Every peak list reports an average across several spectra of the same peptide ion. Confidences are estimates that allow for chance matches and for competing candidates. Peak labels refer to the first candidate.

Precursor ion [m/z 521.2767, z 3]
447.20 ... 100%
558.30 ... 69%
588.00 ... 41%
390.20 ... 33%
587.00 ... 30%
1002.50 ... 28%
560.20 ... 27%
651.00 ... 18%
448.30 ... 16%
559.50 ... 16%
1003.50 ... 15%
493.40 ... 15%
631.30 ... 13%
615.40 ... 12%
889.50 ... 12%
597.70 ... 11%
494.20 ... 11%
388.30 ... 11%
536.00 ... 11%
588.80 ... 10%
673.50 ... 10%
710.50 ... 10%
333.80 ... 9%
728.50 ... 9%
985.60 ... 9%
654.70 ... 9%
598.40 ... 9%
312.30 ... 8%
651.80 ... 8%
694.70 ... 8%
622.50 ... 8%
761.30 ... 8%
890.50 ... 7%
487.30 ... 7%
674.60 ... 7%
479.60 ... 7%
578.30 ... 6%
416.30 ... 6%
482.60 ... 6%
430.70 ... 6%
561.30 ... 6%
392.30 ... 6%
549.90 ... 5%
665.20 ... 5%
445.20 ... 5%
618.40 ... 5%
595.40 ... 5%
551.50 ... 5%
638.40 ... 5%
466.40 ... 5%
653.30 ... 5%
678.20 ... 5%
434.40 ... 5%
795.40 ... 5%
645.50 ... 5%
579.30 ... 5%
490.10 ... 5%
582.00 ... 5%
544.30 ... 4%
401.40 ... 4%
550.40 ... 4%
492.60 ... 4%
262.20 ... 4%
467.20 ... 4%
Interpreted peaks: [(447.20, "y5+"), (558.30, "b10++"), (588.00, "y11++"), (390.20, "y4+"), (587.00, "b11++"), (1002.50, "b9+"), (560.20, "y6+"), (651.00, "b13++"), (448.30, "y5+ 13C"), (1003.50, "b9+ 13C"), (615.40, "b12++"), (889.50, "b8+"), (388.30, "b4+"), (673.50, "y7+"), (710.50, "y13++"), (598.40, "b6+"), (761.30, "b7+"), (890.50, "b8+ 13C"), (561.30, "y6+ 13C"), (445.20, "b8++"), (653.30, "y12++"), (401.40, "y8++"), (262.20, "y2+")]
Candidates:
#1 AANMPLYQLLGGASR, 99%
Mods: none
Calculated monoisotopic mass: 1560.8082 Da
Cleavages seen: 11 of 14
Residues the ladder does not order: P5-L6, S14-R15

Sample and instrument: Sample organism: Escherichia coli. Fragmented using CID. Expect fragment mass errors of up to 0.5 m/z.